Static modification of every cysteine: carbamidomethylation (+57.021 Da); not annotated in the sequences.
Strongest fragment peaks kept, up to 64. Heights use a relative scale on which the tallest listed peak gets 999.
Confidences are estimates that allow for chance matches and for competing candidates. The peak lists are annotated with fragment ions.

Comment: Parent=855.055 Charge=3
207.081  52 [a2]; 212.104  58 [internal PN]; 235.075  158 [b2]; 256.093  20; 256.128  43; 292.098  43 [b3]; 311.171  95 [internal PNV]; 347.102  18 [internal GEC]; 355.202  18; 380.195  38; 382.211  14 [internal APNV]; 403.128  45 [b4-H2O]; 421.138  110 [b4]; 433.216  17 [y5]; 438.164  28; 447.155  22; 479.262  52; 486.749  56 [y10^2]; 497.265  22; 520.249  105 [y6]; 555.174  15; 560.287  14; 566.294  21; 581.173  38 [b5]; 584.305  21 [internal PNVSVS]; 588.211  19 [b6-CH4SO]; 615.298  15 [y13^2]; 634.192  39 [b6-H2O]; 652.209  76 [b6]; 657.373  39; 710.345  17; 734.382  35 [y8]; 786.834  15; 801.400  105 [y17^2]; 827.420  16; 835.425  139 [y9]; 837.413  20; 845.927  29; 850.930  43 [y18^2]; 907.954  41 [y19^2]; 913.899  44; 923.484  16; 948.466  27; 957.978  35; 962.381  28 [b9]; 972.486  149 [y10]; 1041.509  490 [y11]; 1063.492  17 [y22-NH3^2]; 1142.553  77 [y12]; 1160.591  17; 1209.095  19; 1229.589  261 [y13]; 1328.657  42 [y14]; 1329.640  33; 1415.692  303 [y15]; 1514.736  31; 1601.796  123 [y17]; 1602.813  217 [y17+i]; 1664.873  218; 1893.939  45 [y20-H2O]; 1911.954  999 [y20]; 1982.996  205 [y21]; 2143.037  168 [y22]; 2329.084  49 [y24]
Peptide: M(+15.99)SGECAPNVSVSVSTS(-18.01)HTTISGGGSR (moderate); else M(+15.99)SGECAPNVSVSVST(-18.01)SHTTISGGGSR (very weak)
From protein: Keratin, type II cytoskeletal 1 (KRT1, P04264)
Position in protein: 493-518
Neutral mass: 2562.143 Da

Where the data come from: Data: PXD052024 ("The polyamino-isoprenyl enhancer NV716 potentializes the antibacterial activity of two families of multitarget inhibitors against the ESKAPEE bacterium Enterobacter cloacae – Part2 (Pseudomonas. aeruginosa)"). Sampled organism(s): Pseudomonas aeruginosa BWHPSA046. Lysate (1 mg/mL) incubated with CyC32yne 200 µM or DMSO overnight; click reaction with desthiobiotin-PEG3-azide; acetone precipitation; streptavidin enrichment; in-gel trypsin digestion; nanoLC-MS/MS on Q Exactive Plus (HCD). Conditions of this sample: strain: PAO1; material: total cell lysate; extract: streptavidin enrichment of desthiobiotin-clicked proteins. The protease here was trypsin. Instrument for these spectra: Q Exactive Plus. Fragment m/z values are singly charged equivalents where a charge could be assigned, and as recorded otherwise.